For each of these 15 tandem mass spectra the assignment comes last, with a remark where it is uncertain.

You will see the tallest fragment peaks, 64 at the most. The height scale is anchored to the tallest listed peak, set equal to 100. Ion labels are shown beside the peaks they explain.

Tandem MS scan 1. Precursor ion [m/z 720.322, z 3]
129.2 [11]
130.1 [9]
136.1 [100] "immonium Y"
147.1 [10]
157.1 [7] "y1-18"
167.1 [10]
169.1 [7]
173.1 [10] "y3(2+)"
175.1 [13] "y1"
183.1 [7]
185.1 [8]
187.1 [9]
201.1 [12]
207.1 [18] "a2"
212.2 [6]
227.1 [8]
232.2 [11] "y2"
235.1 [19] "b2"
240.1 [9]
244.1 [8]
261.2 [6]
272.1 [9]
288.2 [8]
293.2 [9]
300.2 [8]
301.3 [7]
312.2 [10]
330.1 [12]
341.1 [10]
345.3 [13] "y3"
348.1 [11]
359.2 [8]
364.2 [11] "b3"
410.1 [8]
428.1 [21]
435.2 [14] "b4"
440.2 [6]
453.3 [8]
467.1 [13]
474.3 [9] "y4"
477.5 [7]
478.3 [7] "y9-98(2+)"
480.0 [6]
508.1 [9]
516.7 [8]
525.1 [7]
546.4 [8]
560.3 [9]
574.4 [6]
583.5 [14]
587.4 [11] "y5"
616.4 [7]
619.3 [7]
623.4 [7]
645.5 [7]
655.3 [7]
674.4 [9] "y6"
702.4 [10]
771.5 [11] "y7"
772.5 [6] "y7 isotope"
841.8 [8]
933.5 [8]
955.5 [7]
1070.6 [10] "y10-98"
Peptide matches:
* AYEAVSIEQDDS[+79.9663]PSLELGR, probability 0.98

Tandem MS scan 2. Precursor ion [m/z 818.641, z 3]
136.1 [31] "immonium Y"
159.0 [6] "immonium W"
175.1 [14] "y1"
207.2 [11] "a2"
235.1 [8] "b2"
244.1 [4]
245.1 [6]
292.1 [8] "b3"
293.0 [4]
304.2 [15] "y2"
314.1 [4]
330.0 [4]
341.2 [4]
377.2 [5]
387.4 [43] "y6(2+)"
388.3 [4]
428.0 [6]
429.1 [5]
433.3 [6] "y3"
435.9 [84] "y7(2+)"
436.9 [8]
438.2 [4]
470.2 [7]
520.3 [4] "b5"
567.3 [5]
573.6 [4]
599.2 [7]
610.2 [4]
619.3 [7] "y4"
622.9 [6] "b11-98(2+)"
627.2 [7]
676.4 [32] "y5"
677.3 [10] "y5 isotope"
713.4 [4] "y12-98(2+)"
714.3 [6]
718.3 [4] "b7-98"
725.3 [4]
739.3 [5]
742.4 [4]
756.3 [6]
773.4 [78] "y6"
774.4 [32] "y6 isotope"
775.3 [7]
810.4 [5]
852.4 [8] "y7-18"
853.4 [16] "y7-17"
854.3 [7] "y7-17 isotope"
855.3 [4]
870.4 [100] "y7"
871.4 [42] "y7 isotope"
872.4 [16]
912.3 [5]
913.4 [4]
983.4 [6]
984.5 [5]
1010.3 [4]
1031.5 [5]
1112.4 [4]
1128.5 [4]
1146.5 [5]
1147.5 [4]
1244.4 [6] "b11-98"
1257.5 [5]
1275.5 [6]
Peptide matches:
* YAGLDDT[+79.9663]DS[+79.9663]EDELPPGWEER, probability 0.99

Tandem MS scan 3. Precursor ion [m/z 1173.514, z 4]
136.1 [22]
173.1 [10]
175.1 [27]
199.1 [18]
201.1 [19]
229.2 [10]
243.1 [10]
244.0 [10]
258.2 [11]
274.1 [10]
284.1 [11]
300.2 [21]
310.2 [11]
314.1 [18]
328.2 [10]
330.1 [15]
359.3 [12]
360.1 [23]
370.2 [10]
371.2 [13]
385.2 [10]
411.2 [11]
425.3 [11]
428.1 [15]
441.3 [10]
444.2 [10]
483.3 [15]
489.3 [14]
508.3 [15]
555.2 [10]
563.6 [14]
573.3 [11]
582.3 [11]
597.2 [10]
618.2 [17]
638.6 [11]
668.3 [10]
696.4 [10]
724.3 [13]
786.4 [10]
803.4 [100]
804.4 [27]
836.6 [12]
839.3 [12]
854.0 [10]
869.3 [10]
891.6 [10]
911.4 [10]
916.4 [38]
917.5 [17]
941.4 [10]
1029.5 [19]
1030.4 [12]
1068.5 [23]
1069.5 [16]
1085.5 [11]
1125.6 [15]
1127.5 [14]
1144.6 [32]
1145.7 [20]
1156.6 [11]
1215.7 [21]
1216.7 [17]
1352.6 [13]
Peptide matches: not identified

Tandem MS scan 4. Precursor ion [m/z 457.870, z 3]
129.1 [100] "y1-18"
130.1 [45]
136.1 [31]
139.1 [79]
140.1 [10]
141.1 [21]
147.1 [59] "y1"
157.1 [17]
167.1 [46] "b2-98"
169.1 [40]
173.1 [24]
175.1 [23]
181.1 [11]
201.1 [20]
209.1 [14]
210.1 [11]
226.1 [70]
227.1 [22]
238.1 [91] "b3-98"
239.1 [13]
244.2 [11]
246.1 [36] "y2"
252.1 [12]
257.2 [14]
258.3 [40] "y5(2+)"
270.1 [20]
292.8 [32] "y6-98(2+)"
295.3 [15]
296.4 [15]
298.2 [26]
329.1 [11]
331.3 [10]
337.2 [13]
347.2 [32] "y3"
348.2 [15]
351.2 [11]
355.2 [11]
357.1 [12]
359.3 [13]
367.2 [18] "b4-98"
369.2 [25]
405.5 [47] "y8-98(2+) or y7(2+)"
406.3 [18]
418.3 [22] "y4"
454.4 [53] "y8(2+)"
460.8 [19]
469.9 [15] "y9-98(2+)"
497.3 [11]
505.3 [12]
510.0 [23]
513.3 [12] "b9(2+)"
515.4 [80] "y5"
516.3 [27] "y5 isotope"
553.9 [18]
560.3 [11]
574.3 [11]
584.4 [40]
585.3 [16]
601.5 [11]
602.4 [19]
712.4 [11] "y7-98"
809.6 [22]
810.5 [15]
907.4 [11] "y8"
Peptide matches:
* S[+79.9663]PAEPKS[+79.9663]PATVK, probability 0.99

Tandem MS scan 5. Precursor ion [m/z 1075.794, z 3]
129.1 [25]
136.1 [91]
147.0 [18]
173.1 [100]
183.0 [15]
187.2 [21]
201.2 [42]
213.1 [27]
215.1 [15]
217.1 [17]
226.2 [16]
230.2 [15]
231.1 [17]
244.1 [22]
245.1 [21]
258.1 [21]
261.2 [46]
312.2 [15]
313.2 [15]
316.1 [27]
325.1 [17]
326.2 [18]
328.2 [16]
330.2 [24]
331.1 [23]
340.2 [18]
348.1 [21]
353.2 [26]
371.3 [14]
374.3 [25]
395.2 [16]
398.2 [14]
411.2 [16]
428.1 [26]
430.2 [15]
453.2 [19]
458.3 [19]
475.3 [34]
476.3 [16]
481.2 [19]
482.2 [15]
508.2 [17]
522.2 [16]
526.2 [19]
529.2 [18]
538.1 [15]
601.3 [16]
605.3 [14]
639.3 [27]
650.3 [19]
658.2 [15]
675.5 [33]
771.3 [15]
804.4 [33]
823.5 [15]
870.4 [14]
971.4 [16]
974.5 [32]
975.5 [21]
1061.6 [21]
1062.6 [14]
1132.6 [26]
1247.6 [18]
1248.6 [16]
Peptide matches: none found

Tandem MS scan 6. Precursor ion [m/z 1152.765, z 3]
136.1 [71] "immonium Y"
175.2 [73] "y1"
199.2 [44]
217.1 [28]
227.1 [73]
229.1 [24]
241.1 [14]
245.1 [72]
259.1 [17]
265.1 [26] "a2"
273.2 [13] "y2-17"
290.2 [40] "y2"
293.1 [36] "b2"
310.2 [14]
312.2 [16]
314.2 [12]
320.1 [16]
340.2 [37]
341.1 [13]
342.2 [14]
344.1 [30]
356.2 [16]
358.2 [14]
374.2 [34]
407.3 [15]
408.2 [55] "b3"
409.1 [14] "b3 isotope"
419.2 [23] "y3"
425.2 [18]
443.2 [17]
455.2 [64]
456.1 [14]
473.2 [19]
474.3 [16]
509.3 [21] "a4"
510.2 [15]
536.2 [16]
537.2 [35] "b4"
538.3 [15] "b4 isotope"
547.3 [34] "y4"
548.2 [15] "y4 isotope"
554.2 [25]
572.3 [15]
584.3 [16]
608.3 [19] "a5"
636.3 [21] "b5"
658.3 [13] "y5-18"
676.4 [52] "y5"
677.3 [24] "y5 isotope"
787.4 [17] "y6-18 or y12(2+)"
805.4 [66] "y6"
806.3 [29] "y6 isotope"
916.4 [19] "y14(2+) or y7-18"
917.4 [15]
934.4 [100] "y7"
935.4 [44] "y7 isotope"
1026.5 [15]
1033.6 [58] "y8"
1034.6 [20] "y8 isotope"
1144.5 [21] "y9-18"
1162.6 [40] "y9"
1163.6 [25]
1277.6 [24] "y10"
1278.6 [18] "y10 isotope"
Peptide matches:
* YEDEVFGDSEPELDEES[+79.9663]EDEVEEEQEDR, probability 0.55
* YEDEVFGDS[+79.9663]EPELDEESEDEVEEEQEDR, probability 0.40
The site of the modification is ambiguous.

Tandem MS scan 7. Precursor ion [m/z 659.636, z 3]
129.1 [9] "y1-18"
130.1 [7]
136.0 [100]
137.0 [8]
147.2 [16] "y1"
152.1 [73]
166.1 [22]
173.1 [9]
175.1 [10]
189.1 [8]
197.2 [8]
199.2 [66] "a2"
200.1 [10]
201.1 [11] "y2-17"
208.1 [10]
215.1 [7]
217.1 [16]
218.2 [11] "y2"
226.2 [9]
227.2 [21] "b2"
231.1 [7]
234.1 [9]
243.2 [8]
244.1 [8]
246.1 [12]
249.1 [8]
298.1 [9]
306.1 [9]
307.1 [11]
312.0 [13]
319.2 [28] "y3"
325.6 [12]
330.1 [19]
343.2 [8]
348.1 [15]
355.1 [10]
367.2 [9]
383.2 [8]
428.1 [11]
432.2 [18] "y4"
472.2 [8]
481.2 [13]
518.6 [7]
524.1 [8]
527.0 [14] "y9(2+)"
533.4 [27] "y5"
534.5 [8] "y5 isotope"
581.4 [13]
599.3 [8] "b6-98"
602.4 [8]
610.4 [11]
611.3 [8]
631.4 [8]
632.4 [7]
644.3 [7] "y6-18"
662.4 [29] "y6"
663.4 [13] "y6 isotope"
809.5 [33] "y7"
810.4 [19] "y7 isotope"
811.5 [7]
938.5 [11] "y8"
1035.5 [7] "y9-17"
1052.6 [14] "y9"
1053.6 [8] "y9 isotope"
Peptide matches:
* LISESS[+79.9663]PMNEFETLTAK, probability 0.55
* LISES[+79.9663]SPMNEFETLTAK, probability 0.25
* LIS[+79.9663]ESSPMNEFETLTAK, probability 0.20
The site of the modification is ambiguous.

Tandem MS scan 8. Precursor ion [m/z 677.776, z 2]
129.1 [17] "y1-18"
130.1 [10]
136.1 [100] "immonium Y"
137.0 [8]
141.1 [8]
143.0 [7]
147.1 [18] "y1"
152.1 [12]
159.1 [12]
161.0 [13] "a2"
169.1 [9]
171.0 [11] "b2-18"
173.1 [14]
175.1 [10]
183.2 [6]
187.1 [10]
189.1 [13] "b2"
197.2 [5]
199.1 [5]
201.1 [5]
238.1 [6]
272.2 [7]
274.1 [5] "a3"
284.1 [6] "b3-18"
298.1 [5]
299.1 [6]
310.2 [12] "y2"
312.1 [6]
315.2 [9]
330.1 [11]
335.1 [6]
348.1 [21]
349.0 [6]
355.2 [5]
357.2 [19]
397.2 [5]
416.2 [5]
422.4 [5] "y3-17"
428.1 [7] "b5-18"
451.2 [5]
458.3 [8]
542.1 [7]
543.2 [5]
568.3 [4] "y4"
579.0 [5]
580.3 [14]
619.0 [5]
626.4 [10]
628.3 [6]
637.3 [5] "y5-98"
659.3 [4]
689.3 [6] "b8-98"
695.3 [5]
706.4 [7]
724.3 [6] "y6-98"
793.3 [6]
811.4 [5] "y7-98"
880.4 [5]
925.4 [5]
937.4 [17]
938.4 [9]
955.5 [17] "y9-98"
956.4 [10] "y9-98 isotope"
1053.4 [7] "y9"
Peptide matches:
* TSIGSSSS[+79.9663]EEYK, probability 0.60
* TSIGSSS[+79.9663]SEEYK, probability 0.25
* TSIGSS[+79.9663]SSEEYK, probability 0.10
The site of the modification is ambiguous.

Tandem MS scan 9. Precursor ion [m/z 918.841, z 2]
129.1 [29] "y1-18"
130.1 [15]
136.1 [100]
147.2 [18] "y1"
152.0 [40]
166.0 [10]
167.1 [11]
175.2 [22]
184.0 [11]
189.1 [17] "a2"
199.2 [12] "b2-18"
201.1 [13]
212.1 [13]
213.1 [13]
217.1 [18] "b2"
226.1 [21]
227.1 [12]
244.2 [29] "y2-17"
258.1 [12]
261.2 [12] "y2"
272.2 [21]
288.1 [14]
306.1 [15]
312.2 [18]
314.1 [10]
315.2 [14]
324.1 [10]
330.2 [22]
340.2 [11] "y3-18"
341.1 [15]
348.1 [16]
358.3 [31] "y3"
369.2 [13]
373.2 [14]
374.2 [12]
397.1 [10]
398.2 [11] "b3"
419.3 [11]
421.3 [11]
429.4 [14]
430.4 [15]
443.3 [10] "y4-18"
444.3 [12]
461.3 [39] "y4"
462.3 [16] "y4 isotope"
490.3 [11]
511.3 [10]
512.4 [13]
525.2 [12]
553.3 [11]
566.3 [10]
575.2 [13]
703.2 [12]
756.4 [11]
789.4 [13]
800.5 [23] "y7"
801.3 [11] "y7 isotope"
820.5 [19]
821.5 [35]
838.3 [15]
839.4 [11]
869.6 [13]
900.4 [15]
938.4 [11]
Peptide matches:
* SET[+79.9663]SSNPSS[+79.9663]PEICPNK, probability 0.25
* SETSSNPS[+79.9663]S[+79.9663]PEICPNK, probability 0.25
* SETSS[+79.9663]NPSS[+79.9663]PEICPNK, probability 0.20
* SETS[+79.9663]SNPSS[+79.9663]PEICPNK, probability 0.15
The site of the modification is ambiguous.

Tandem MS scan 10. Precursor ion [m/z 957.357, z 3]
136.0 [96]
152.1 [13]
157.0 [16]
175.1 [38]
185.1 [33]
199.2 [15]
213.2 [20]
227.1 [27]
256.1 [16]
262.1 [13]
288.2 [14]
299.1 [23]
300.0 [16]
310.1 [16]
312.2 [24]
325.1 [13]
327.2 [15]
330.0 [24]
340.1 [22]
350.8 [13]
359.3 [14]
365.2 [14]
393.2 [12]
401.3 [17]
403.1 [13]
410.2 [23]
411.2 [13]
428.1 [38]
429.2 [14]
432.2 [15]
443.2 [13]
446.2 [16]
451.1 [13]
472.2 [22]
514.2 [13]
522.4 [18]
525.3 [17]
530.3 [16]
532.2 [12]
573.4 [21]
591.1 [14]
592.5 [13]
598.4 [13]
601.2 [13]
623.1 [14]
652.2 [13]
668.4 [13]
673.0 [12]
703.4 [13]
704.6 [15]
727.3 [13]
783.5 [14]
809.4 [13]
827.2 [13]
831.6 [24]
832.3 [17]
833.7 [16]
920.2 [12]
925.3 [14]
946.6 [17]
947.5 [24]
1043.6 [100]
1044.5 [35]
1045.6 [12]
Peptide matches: no confident match

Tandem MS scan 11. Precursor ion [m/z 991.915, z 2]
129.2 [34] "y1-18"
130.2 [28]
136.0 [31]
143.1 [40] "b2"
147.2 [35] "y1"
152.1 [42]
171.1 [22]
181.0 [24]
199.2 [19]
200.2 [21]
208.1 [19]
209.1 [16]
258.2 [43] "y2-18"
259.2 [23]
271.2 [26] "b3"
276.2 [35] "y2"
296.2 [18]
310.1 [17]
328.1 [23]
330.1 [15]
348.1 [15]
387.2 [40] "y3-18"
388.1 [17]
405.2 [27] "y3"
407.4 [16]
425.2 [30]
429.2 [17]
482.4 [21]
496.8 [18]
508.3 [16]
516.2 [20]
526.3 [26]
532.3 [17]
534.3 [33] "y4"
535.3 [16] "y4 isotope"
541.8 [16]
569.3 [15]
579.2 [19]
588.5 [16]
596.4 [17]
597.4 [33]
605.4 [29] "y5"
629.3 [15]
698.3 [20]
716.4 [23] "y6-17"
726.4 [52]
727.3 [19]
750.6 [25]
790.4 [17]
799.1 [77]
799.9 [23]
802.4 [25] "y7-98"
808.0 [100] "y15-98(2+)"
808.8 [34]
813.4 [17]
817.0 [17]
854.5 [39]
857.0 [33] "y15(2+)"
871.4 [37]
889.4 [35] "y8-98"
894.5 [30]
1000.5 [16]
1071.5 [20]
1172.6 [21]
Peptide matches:
* AAQPPTETAESS[+79.9663]QAEEEK, probability 0.70
* AAQPPTETAES[+79.9663]SQAEEEK, probability 0.20
The site of the modification is ambiguous.

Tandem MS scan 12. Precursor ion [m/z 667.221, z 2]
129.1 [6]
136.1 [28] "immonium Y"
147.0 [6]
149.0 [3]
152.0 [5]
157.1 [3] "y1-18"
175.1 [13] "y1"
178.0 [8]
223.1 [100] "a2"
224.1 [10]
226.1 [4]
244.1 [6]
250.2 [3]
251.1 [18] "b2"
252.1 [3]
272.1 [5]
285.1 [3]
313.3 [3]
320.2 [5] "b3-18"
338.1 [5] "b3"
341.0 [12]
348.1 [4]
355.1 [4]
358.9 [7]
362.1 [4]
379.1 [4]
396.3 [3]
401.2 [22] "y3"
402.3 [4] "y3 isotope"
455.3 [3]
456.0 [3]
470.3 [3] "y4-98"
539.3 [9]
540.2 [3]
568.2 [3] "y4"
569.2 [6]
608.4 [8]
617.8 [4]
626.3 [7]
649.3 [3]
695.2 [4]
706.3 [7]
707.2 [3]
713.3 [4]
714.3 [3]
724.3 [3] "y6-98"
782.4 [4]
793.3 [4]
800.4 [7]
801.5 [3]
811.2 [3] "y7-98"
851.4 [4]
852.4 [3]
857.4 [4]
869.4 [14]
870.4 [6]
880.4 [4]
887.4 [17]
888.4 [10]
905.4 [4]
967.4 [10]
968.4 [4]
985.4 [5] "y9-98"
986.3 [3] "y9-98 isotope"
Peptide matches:
* SYSSSS[+79.9663]SS[+79.9663]PER, probability 0.40
* SYSSS[+79.9663]SSS[+79.9663]PER, probability 0.30
* SYSSSSS[+79.9663]S[+79.9663]PER, probability 0.15
* SYSS[+79.9663]SSSS[+79.9663]PER, probability 0.10
The site of the modification is ambiguous.

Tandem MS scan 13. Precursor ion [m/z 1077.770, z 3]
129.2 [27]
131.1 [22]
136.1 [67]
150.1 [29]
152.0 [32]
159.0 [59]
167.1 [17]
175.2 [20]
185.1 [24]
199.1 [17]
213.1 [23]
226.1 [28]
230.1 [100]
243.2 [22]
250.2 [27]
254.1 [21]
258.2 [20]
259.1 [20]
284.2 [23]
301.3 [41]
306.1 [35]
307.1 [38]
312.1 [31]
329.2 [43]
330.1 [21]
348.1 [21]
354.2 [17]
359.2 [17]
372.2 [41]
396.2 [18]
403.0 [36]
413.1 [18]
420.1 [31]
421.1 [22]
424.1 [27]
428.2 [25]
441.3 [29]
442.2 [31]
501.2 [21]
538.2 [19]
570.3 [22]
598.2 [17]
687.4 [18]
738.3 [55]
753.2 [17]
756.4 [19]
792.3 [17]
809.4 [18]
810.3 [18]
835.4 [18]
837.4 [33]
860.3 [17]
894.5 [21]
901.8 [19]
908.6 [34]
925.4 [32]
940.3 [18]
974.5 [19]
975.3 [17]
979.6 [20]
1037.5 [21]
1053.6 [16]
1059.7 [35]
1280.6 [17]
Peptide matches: none found

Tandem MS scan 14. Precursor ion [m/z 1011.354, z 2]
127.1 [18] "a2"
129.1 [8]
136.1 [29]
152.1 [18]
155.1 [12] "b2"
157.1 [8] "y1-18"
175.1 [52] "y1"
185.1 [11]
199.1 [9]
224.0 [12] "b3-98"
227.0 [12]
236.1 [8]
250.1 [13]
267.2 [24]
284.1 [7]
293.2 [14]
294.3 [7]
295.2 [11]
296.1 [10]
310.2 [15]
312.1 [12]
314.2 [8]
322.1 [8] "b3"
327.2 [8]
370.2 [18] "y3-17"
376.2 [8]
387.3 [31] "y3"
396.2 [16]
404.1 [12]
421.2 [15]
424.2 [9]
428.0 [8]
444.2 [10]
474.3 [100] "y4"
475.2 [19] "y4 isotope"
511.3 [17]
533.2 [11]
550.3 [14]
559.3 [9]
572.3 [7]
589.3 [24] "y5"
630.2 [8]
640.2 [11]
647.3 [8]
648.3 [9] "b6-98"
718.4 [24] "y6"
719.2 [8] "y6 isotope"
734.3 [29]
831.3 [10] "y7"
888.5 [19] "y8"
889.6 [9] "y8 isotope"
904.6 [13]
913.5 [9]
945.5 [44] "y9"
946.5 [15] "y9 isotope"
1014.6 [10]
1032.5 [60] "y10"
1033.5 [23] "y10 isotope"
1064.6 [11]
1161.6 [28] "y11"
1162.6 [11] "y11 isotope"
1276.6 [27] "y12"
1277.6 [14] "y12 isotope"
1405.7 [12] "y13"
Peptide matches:
* GPS[+79.9663]S[+79.9663]QEDESGGLEDSPDR, probability 0.99

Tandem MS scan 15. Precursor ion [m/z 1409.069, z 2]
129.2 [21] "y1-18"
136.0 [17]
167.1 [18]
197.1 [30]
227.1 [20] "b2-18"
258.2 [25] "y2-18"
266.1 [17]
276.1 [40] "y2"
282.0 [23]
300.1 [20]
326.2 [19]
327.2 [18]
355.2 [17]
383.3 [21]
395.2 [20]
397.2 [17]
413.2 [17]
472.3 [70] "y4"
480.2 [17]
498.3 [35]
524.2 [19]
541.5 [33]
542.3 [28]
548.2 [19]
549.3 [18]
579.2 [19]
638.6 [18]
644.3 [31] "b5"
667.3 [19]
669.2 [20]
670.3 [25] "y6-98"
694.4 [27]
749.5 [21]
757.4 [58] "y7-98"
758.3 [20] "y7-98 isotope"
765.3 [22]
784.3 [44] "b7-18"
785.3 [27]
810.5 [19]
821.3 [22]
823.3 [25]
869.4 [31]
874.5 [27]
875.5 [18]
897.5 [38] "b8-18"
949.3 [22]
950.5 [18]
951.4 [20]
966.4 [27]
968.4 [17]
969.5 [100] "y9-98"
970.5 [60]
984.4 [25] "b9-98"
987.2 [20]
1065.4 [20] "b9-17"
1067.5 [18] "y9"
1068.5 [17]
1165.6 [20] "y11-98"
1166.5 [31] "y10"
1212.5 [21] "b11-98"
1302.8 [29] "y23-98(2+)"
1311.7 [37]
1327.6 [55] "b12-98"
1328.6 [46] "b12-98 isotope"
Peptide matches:
* DENERASLS[+79.9663]PMDEPVPDSES[+79.9663]PVEK, probability 0.45
* DENERAS[+79.9663]LSPMDEPVPDSES[+79.9663]PVEK, probability 0.35
* DENERASLS[+79.9663]PMDEPVPDS[+79.9663]ESPVEK, probability 0.10
* DENERAS[+79.9663]LSPMDEPVPDS[+79.9663]ESPVEK, probability 0.05
The site of the modification is ambiguous.

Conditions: Sampled organism(s): Mus musculus. The measurements were made on Orbitrap Fusion Lumos. Fragment m/z values are accurate only to about 0.5.